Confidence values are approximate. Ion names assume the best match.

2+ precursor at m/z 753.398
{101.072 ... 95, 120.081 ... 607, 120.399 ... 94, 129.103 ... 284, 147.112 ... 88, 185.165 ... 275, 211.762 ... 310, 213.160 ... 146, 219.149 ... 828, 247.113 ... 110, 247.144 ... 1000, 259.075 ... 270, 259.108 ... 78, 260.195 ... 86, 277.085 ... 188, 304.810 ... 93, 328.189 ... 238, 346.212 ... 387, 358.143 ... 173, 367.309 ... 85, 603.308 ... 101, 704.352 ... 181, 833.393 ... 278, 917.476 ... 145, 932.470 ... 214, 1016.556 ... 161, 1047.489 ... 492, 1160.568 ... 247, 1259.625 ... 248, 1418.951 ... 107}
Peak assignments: {"120.081": "imm F", "129.103": "y1-H2O", "147.112": "y1", "185.165": "int VI-CO", "213.160": "int VI", "219.149": "a2", "247.144": "b2", "346.212": "b3", "603.308": "y6", "704.352": "y7", "833.393": "y8", "932.470": "y9", "1047.489": "y10", "1160.568": "y11", "1259.625": "y12"}
Best match: FVVIDVETTGNSPK (0.99)
Modified residues: none
Elemental formula: C67H108N16O23
Matched intensity: 71%
Cleavages seen: 8 of 13
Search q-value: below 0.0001
Organism: Bacillus subtilis
Neutral mass: 1504.781 Da
Residues whose order the peaks leave open: F1-V2, T9-P13

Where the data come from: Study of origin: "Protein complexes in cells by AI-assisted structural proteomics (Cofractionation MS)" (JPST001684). The sample was taken from Bacillus subtilis subsp. subtilis str. 168. Sample conditions: strain: 168. Enzyme used for proteolysis: trypsin. The instrument was Q Exactive.